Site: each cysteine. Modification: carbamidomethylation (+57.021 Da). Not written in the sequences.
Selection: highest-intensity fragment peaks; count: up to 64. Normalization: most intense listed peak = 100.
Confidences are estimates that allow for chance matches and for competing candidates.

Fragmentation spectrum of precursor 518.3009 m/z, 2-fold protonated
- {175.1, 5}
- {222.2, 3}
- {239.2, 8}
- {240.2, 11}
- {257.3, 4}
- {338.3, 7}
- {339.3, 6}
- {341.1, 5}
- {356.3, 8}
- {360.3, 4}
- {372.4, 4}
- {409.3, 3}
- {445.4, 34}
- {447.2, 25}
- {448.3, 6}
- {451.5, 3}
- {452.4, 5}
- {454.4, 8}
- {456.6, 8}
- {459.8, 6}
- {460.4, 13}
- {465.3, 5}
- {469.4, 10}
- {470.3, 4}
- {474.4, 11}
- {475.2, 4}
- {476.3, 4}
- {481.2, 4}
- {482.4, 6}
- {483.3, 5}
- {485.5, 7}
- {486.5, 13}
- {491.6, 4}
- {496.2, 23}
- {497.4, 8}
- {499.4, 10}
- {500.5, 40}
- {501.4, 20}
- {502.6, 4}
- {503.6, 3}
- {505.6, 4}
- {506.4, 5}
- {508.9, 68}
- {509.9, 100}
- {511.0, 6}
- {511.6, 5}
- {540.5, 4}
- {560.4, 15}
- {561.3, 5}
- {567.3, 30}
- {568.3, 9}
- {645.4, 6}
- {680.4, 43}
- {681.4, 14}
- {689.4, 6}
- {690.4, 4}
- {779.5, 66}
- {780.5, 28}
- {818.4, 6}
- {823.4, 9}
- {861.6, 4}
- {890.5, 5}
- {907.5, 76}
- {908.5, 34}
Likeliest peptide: KQVIASAYR
Chance of being right: 99%
Modifications: none | Calculated monoisotopic mass: 1034.5873 Da | Intensity explained: 53% | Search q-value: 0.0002 | Source protein: 14-3-3 protein zeta (CGI_10014966, K1P9N7) | Residues: 77-85 | Taxon: Magallana gigas | Neutral mass: 1034.587 Da | Order taken from the database: A7-Y8
Marked peaks:
175.1  y1
239.2  b2-18
240.2  b2-17
257.3  b2
356.3  b3
409.3  y3
445.4  y8-18^2
469.4  b4
470.3  b4 iso1
496.2  y4
497.4  y4 iso1
508.9  precursor-18^2
567.3  y5
568.3  y5 iso1
680.4  y6
779.5  y7
780.5  y7 iso1
861.6  b8
890.5  y8-17
907.5  y8
908.5  y8 iso1

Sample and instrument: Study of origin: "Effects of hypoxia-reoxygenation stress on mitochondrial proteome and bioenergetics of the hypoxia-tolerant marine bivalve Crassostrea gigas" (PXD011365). In terms of species, the sample is from Magallana gigas. Conditions of this sample: material: gill mitochondria; extract: phosphoprotein-enriched mitochondrial proteins. Proteins were digested with trypsin. Expect fragment mass errors of up to 0.5 m/z.